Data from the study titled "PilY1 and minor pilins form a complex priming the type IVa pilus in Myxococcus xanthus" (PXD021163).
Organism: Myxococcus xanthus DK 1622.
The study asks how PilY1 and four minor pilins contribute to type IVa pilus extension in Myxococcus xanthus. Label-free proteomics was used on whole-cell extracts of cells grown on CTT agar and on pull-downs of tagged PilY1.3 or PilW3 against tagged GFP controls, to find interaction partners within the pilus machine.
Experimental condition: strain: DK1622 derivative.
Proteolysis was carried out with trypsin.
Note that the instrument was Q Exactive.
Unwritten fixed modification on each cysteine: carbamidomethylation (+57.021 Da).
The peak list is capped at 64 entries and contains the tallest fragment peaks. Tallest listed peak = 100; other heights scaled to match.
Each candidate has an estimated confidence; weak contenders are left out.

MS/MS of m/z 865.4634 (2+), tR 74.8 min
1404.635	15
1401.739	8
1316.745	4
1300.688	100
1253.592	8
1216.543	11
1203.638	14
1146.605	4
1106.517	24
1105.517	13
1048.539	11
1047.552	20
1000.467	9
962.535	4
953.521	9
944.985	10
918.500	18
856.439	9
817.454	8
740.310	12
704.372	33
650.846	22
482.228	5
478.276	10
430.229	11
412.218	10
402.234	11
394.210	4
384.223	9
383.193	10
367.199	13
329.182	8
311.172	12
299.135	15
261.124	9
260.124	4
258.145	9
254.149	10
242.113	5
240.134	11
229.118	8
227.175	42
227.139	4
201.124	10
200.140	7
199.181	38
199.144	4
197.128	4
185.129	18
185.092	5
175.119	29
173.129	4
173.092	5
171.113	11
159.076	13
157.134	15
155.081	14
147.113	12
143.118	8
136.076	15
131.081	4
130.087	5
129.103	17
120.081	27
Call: GLSATPGVETLPEGVFR (secure)
Formula: C77H124N20O25
Calculated mass: 1728.9046 Da
Precursor error: +4.4 ppm
Intensity explained: 55%
Bonds covered: 12 of 16
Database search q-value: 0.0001
Taxon: Myxococcus xanthus
Measured neutral mass: 1728.912 Da
Order taken from the database: G1-L2, P12-E13, G14-F16
Annotated peaks: y1 +R 175.119, y4 +GVF 478.276, y6 +PE 704.372, y7 +L 817.454, y8 +T 918.500, y9 +E 1047.552, y10 +V 1146.605, y11 +G 1203.638, y12 +P 1300.688, y12^2 650.846, y13 +T 1401.739, b2 +GL 171.113, b3 +S 258.145, b4 +A 329.182, b5 +T 430.229, b3-H2O 240.134, b4-H2O 311.172, b5-H2O 412.218, a2 143.118, a5 402.234, SA-CO internal 131.081, PG internal 155.081, SA internal 159.076, AT internal 173.092, LS-CO internal 173.129, LS internal 201.124, VE internal 229.118, SAT-H2O internal 242.113, PGV internal 254.149, SAT internal 260.124, PGVE internal 383.193, immonium F 120.081
Apparently also in the isolation window: LLVSTTDFIEEDYGK (2+), giving y1 147.113, b2 227.175, y3 367.199, y4 482.228, y6 740.310, y8 1000.467, y10 1216.543